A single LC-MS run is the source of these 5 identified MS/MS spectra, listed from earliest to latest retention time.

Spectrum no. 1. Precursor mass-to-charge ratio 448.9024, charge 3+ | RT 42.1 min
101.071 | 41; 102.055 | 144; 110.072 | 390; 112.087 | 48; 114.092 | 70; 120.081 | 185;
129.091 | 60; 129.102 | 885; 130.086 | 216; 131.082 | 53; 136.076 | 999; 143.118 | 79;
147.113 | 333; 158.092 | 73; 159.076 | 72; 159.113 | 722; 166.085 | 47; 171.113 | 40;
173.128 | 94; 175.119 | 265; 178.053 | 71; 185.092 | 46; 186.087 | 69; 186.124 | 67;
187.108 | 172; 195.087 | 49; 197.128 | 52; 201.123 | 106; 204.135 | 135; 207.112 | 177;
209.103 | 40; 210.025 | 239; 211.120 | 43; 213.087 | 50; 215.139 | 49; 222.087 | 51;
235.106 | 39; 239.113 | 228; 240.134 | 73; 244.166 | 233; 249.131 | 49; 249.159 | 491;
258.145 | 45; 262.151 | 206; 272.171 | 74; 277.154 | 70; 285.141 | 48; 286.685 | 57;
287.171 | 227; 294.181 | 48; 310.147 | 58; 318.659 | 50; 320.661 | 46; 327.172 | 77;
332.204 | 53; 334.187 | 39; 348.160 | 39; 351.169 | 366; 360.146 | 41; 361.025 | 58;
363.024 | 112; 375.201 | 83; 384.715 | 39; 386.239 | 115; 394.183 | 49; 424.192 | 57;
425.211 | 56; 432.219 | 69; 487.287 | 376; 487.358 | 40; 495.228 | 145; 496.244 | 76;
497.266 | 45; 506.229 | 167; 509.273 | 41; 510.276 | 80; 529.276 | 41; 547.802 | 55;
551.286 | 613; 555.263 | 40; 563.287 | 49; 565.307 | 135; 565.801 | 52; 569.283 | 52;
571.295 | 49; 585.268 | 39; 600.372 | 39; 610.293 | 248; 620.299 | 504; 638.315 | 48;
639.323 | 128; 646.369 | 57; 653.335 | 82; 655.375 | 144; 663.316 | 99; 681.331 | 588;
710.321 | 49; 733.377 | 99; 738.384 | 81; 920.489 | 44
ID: SVTHANALTVM(+15.99)GK
P(correct): 99%
Not ruled out: none found
Ion assignments: imm(H) = 110.072 | y1-H2O = 129.102 | y1-NH3 = 130.086 | y1 = 147.113 | a2 = 159.113 | y2-H2O = 186.124 | b2 = 187.108 | y2 = 204.135 | y3-CH4SO = 287.171 | internal TVM(+15.99) = 348.160 | y3 = 351.169 | y4-CH4SO = 386.239 | internal HANA = 394.183 | internal THAN = 424.192 | b4 = 425.211 | y5-CH4SO = 487.287 | y10 2+ = 529.276 | y5 = 551.286 | y6-CH4SO = 600.372 | b6 = 610.293 | a7 = 653.335 | b7-H2O = 663.316 | b7 = 681.331 | y9 = 920.489

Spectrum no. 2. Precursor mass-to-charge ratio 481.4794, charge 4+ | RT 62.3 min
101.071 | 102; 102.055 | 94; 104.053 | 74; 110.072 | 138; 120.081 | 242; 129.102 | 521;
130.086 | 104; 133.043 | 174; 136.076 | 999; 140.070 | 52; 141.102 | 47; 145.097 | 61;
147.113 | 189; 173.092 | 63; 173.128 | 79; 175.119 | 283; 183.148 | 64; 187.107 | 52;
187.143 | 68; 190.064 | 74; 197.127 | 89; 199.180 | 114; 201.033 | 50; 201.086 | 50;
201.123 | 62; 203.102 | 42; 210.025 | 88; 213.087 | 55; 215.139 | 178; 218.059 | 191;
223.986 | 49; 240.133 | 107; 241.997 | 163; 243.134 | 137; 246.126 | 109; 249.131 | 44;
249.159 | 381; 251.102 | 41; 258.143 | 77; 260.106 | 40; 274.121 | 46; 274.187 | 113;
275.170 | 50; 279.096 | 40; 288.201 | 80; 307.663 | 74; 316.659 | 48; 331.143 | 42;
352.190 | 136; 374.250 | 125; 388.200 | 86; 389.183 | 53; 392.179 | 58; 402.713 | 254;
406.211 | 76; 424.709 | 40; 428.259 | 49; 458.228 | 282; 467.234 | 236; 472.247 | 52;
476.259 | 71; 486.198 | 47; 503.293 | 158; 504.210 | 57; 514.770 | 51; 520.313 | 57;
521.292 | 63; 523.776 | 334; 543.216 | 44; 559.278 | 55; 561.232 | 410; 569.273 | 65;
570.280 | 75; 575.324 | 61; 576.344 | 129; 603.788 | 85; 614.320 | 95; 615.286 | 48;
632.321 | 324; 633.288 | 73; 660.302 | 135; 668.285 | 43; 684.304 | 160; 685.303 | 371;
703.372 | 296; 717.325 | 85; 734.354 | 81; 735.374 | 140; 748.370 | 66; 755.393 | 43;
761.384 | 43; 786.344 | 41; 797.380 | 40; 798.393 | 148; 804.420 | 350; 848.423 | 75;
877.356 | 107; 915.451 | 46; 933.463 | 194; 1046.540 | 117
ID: KMEDGVGC(+57.02)LETAEEAKR
P(correct): 99%
Not ruled out: none found
Ion assignments: imm(E) = 102.055 | imm(M) = 104.053 | imm(C(cam)) = 133.043 | y1 = 175.119 | y5-H2O 2+ = 307.663 | internal GC(+57.02)L = 331.143 | y6 2+ = 352.190 | y3 = 374.250 | b3 = 389.183 | y7 2+ = 402.713 | y8-H2O 2+ = 458.228 | y8 2+ = 467.234 | b4-H2O = 486.198 | y4 = 503.293 | b4 = 504.210 | y9-H2O 2+ = 514.770 | y9 2+ = 523.776 | b5 = 561.232 | y10 2+ = 603.788 | y5-H2O = 614.320 | b6 = 660.302 | y6 = 703.372 | b7 = 717.325 | y7 = 804.420 | b8 = 877.356 | y8-H2O = 915.451 | y8 = 933.463 | y9 = 1046.540
Probably mixed in: YLDYMQK [z=2] - y1 = 147.113 | y2 = 275.170 | b3 = 392.179 | y3 = 406.211 | y4 = 569.273 | y5 = 684.304 | y6 = 797.380

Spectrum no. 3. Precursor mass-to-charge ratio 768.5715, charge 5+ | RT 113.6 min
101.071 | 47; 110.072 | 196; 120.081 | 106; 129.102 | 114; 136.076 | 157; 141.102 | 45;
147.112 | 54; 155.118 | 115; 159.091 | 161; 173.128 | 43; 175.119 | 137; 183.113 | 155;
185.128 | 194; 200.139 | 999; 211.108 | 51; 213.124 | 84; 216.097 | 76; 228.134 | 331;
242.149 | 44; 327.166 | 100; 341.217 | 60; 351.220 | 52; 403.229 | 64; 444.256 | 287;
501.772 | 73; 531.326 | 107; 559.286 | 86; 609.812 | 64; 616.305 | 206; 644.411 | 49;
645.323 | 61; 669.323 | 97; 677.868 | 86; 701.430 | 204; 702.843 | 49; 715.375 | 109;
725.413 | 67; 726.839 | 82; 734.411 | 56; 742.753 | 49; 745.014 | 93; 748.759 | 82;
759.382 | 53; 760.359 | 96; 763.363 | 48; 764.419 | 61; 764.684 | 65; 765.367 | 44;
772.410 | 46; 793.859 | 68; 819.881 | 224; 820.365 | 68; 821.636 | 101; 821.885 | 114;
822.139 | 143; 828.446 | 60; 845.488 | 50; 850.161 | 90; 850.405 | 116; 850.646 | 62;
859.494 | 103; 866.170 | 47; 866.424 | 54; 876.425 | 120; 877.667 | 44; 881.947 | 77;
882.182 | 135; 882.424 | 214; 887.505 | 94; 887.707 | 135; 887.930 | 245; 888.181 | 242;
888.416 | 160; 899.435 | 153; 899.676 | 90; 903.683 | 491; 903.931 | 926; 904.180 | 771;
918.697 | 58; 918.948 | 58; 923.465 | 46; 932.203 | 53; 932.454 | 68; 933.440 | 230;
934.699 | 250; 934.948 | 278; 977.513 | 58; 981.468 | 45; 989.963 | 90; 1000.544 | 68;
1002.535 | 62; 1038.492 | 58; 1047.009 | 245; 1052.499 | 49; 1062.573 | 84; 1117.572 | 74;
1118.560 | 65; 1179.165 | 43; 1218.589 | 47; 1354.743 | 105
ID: NLSQILSDREEIAHHM(+15.99)QSTLDDATDDWGIKVER
P(correct): 90%
Not ruled out: none found
Ion assignments: imm(Q) = 101.071 | imm(H) = 110.072 | imm(W) = 159.091 | y1 = 175.119 | a2 = 200.139 | b2-NH3 = 211.108 | b2 = 228.134 | y6 2+ = 351.220 | y3 = 403.229 | y7 2+ = 444.256 | y8 2+ = 501.772 | y4 = 531.326 | y9 2+ = 559.286 | y10 2+ = 609.812 | y5 = 644.411 | y11 2+ = 645.323 | y6 = 701.430 | y12 2+ = 702.843 | y19 3+ = 745.014 | y13 2+ = 760.359 | y7 = 887.505 | y8 = 1002.535 | y9 = 1117.572 | y10 = 1218.589

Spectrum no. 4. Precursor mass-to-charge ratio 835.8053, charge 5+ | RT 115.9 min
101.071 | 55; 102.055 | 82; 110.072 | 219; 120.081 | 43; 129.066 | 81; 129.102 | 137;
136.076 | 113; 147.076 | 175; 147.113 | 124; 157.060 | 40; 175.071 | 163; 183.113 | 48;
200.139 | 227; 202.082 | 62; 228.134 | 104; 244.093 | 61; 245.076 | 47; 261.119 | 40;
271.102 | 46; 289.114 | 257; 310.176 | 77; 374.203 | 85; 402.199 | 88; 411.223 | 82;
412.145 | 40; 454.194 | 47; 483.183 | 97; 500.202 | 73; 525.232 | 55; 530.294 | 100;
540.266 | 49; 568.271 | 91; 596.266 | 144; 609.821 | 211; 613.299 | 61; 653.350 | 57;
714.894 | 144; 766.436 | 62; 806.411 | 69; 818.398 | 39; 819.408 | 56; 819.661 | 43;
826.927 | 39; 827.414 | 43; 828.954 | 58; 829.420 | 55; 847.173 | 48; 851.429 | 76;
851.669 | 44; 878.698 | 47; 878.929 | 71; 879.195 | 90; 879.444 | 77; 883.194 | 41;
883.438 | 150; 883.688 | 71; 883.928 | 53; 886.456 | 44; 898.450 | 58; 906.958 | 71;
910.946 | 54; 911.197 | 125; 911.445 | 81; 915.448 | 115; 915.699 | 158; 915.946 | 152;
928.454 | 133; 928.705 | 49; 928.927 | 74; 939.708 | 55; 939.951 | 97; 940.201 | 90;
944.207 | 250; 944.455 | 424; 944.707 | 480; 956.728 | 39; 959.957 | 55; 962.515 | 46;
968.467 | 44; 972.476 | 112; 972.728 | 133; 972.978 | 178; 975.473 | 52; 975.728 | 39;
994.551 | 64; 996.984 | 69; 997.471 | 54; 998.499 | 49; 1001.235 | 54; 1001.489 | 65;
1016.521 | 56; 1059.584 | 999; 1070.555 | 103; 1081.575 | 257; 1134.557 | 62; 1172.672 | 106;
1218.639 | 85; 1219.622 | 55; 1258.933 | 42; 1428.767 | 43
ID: SSNLDEQQELVERDDEKQLM(+15.99)DVEPIHSDILLETYK
P(correct): 99%
Not ruled out: none found
Ion assignments: imm(Q) = 101.071 | imm(E) = 102.055 | imm(H) = 110.072 | y1-H2O = 129.102 | imm(Y) = 136.076 | a2 = 147.076 | y1 = 147.113 | b2-H2O = 157.060 | b2 = 175.071 | a3 = 261.119 | b3-H2O = 271.102 | b3 = 289.114 | y2 = 310.176 | a4 = 374.203 | b4 = 402.199 | y3 = 411.223 | b5-NH3 = 500.202 | y4 = 540.266 | y10 2+ = 609.821 | y5 = 653.350 | y12 2+ = 714.894 | y6 = 766.436 | y20 3+ = 806.411 | y34 5+ = 818.398 | y14 2+ = 828.954 | y15 2+ = 886.456 | y8 = 994.551 | y17 2+ = 1016.521 | y9 = 1081.575 | y28 3+ = 1134.557 | y10 = 1218.639 | y12 = 1428.767

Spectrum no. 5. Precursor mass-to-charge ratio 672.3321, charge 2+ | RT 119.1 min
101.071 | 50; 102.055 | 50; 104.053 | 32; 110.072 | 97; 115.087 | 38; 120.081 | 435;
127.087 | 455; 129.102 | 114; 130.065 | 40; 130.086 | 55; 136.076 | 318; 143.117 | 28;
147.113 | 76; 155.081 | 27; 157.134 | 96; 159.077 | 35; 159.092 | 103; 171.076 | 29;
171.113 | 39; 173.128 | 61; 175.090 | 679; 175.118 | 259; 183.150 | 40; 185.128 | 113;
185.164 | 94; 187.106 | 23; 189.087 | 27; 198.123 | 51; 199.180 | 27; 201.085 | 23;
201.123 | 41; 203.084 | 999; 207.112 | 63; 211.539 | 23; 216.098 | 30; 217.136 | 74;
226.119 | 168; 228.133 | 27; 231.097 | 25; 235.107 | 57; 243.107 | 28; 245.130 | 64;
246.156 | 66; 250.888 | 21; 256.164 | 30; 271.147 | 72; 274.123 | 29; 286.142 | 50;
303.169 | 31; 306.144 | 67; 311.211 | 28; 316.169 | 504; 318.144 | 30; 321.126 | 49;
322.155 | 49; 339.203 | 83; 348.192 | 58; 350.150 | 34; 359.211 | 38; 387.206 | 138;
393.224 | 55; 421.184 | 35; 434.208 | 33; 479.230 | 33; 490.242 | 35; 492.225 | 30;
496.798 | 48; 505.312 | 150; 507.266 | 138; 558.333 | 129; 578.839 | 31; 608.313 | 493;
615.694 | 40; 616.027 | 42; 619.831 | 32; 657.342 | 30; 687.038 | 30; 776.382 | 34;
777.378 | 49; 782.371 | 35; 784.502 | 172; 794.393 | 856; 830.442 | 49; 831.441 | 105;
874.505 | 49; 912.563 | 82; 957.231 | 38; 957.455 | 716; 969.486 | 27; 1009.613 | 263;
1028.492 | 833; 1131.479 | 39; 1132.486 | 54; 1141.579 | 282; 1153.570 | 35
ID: AMIAYWTNFAR
P(correct): 99%
Not ruled out: none found
Ion assignments: imm(M) = 104.053 | imm(F) = 120.081 | imm(Y) = 136.076 | internal IA-CO = 157.134 | imm(W) = 159.092 | a2 = 175.090 | y1 = 175.118 | internal IA = 185.128 | b2 = 203.084 | internal AY-CO = 207.112 | internal TN = 216.098 | internal MI-CO = 217.136 | internal AY = 235.107 | internal MI = 245.130 | y2 = 246.156 | b3 = 316.169 | internal YW-CO = 322.155 | internal IAY = 348.192 | internal YW = 350.150 | a4 = 359.211 | b4 = 387.206 | y3 = 393.224 | internal AYW = 421.184 | y7 2+ = 479.230 | y4-NH3 = 490.242 | y4 = 507.266 | y5 = 608.313 | y6-H2O = 776.382 | y6 = 794.393 | y7 = 957.455 | y8 = 1028.492 | y9 = 1141.579
Probably mixed in: TSFPQILGQVVR [z=2] - b2 = 189.087 | y5 = 558.333 | y7 = 784.502 | y8 = 912.563 | y9 = 1009.613

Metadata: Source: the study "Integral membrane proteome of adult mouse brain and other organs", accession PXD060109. Sample source (organism): Mus musculus. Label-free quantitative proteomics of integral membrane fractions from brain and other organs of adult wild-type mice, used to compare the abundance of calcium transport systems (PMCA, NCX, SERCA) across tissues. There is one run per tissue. Recorded for this sample: genotype: wild type; material: spleen; extract: integral membrane fraction (carbonate-extracted); time: adult. Protease: trypsin.